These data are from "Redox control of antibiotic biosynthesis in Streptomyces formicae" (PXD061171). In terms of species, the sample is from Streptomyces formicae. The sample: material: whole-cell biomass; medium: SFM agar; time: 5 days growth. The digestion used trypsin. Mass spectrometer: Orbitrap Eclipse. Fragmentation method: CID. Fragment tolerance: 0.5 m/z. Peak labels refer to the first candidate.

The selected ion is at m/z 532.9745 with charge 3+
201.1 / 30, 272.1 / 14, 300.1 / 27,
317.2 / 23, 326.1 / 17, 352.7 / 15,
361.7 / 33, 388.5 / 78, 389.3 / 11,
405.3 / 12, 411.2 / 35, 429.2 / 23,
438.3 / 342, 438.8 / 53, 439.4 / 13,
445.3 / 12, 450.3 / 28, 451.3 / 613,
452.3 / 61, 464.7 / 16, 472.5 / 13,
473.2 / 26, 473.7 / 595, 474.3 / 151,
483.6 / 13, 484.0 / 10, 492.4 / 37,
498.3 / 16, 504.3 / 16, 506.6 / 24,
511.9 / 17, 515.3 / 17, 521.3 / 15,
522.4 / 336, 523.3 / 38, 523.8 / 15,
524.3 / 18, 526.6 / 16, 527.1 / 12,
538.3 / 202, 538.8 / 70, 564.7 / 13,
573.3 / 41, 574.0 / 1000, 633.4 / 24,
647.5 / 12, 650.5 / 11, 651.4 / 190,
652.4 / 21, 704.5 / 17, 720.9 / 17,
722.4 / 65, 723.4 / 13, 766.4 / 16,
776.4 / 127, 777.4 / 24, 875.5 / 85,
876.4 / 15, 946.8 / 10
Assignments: y1 at 451.3, y2 at 522.4, y3 at 651.4, y4 at 722.4, y4^2 at 361.7, y5^2 at 411.2, b5 at 776.4, b6 at 875.5, b6^2 at 438.3, b7^2 at 473.7, b9^2 at 574.0, y3-18 at 633.4, b6-18^2 at 429.2, y1 13C at 452.3, y2 13C at 523.3, y3 13C at 652.4, y4 13C at 723.4, b5 13C at 777.4, b6 13C at 876.4
Leading candidate: (tmtpro)-AEAAEVAEAK(tmtpro), probability 99%
Mods: a TMTpro tag on the N-terminus and a TMTpro tag on K10
Molecular formula: C57[13C]14H119N13[15N]4O23
Mass error: +0.1 ppm
Explained intensity: 76%
Bonds covered: 5 of 9
From protein: Ribonuclease E (KY5_2715c, A0A291Q8D8)
Residues: 1101-1110
Neutral mass: 1595.902 Da